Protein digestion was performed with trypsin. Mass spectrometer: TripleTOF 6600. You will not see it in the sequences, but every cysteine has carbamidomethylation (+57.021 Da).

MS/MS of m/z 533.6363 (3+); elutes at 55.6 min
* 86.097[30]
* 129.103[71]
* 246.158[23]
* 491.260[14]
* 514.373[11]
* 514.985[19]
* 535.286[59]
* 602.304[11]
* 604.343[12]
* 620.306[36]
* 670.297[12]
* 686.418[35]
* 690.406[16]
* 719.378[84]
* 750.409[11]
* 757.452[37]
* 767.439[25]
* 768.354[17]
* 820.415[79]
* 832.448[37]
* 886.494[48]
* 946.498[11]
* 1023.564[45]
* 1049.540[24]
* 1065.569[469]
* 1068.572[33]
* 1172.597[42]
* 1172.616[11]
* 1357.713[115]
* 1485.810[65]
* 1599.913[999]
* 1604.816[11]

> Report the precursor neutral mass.
Neutral mass = 3 × (m/z − 1.00728) = 1597.887 Da.

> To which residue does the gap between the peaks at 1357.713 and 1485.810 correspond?
Gap of 128.097 observed, consistent with residue mass 128.095 for lysine (K).

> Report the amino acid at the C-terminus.
Lysine (K).

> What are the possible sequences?
IKGKPENIVENMVK
Confidence in the match: 0.99
Also possible: nothing close

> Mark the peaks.
immonium L/I (86.10), y1-H2O (129.10), y4 (491.26), y5-H2O (602.30), y5 (620.31), y6 (719.38), b7-NH3 (750.41), b7 (767.44), y7 (832.45), y8 (946.50), y10 (1172.60), y12 (1357.71), y13 (1485.81)

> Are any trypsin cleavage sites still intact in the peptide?
Cleavage was missed after K2, for a total of 1.

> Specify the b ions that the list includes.
b7.

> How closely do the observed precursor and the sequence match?
+0.6 ppm, based on a calculated m/z of 533.6360.